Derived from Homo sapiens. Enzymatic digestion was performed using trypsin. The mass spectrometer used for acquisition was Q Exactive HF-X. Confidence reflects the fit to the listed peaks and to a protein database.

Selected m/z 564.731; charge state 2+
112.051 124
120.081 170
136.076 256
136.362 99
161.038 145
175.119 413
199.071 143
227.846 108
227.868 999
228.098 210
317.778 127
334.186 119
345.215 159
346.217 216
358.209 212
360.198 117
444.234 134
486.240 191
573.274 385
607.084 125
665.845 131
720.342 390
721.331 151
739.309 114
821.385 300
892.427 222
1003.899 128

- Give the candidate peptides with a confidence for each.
  SC(+45.99)ATFSSSHR
How sure: 99%
Other candidates: -

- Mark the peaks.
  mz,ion
120.081,immonium F
175.119,y1
486.240,y4
573.274,y5
720.342,y6
821.385,y7
892.427,y8

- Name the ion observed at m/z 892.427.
  It is y8 at m/z 892.427: the last 8 residues (ATFSSSHR), charge 1+.

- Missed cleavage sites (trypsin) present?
  No missed sites.